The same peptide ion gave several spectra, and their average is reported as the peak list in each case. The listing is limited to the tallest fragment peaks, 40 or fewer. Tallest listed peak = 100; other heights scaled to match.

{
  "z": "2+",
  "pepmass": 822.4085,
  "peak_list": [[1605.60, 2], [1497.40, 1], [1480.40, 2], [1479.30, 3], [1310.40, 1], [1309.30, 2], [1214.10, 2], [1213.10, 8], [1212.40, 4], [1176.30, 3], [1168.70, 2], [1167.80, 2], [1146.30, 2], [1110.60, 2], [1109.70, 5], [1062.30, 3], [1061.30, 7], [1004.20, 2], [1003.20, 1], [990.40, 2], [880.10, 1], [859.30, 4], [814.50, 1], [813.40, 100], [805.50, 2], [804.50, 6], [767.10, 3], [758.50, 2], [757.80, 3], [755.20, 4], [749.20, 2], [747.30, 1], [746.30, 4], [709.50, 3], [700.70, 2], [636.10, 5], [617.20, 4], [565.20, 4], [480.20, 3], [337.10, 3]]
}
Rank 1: EPQLDAMLEHYGIK (prob. 99%)
Modified residues: none
Theoretical neutral mass: 1642.8025 Da
Source protein: Oligopeptidase A (prlC, P27298)
Organism: Escherichia coli
Order not fixed by the main ion series: Q3-L4, Y11-K14
Peak labels: precursor-18^2+ (813.40), y9 (1061.30), b6-18 (636.10), b5-18 (565.20), y6 (746.30), y5 (617.20), y7 (859.30), y10 (1176.30), y13^2+ (757.80), y12^2+ (709.50), b3-18 (337.10), y4 (480.20), y9 isotope (1062.30), b7-18 (767.10), y8 (990.40), b10-18 (1146.30), y6 isotope (747.30)

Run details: The sample derives from Escherichia coli. Fragmentation technique: CID. Fragments were measured at unit resolution, so match them within 0.5 m/z.